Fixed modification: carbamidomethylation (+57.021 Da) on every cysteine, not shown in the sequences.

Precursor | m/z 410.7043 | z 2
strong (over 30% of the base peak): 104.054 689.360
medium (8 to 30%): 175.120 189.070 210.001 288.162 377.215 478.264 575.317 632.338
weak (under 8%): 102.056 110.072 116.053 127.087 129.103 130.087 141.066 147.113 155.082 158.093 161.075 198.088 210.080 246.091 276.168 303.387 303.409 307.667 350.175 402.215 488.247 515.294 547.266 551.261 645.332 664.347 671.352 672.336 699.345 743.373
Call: MGGPTTTR, 0.99
Modifications: none; Chemical formula: C32H57N11O12S; Monoisotopic mass: 819.3909 Da; Cleavages seen: 7 of 7; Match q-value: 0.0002; Organism: Drosophila melanogaster; Precursor neutral mass: 819.394 Da
Assigned peaks: {"175.120": "y1", "276.168": "y2", "377.215": "y3", "478.264": "y4", "575.317": "y5", "288.162": "y5^2", "632.338": "y6", "689.360": "y7", "189.070": "b2", "246.091": "b3", "158.093": "y1-NH3", "307.667": "y6-H2O^2", "671.352": "y7-H2O", "672.336": "y7-NH3", "161.075": "a2", "127.087": "internal-GP-CO", "155.082": "internal-GP", "104.054": "imm M"}

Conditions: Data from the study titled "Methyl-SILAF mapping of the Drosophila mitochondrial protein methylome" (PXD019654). Origin (species): Drosophila melanogaster. Proteins were proteolysed with trypsin. Fragmentation was done with HCD.